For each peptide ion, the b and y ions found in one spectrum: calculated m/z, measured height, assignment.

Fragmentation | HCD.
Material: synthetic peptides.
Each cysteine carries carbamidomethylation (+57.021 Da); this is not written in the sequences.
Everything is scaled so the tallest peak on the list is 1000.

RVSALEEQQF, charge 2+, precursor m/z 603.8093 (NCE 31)
mz[656.373]=1000 = b6
mz[527.330]=760 = b5
mz[785.415]=730 = b7
mz[913.474]=660 = b8
mz[166.086]=240 = y1
mz[393.211]=200 = b7^2+
mz[294.145]=190 = y2
mz[414.246]=190 = b4
mz[1041.532]=140 = b9
mz[521.270]=90 = b9^2+
mz[328.690]=70 = b6^2+
mz[343.209]=60 = b3
mz[457.241]=60 = b8^2+
mz[256.177]=40 = b2
mz[264.169]=20 = b5^2+
mz[422.203]=20 = y3

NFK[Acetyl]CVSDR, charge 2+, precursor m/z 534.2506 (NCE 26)
mz[636.277]=1000 = y5
mz[806.383]=980 = y6
mz[477.229]=420 = y7^2+
mz[432.224]=370 = b3
mz[377.178]=280 = y3
mz[403.695]=280 = y6^2+
mz[476.246]=220 = y4
mz[262.119]=190 = b2
mz[175.119]=80 = y1
mz[290.146]=50 = y2
mz[592.255]=50 = b4
mz[953.451]=30 = y7
mz[691.323]=20 = b5

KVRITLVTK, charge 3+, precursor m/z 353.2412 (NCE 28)
mz[465.311]=1000 = y8^2+
mz[147.113]=370 = y1
mz[248.160]=370 = y2
mz[711.488]=160 = b6
mz[347.229]=130 = y3
mz[415.777]=130 = y7^2+
mz[456.305]=120 = b8^2+
mz[356.247]=80 = b6^2+
mz[460.313]=80 = y4
mz[405.782]=70 = b7^2+
mz[810.556]=60 = b7
mz[561.361]=40 = y5
mz[598.404]=30 = b5
mz[674.445]=30 = y6
mz[299.705]=20 = b5^2+
mz[174.118]=10 = y3^2+

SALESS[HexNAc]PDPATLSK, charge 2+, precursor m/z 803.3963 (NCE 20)
mz[401.203]=1000 = b4
mz[1205.590]=940 = y10
mz[1118.558]=760 = y9
mz[828.446]=720 = y8
mz[488.235]=560 = b5
mz[272.160]=530 = b3
mz[724.362]=390 = y12^2+
mz[1334.632]=290 = y11
mz[234.145]=270 = y2
mz[667.820]=220 = y11^2+
mz[347.229]=100 = y3
mz[616.366]=90 = y6
mz[147.113]=70 = y1

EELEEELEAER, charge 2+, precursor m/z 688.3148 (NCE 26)
mz[875.411]=1000 = y7
mz[1004.453]=770 = y8
mz[259.092]=650 = b2
mz[746.368]=620 = y6
mz[1117.537]=540 = y9
mz[617.325]=490 = y5
mz[504.241]=480 = y4
mz[375.199]=320 = y3
mz[372.177]=240 = b3
mz[559.272]=200 = y9^2+
mz[501.219]=150 = b4
mz[175.119]=120 = y1
mz[304.162]=100 = y2
mz[630.262]=60 = b5
mz[759.304]=60 = b6
mz[872.388]=40 = b7
mz[1001.431]=30 = b8

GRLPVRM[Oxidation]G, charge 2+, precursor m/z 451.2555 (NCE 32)
mz[214.130]=1000 = b2
mz[340.222]=975 = b6^2+
mz[523.335]=800 = b5
mz[327.214]=775 = b3
mz[575.297]=775 = y5
mz[688.381]=350 = y6
mz[223.075]=225 = y2
mz[422.745]=225 = y7^2+
mz[288.152]=175 = y5^2+
mz[413.739]=125 = b7^2+
mz[478.244]=100 = y4
mz[212.637]=50 = b4^2+
mz[379.176]=50 = y3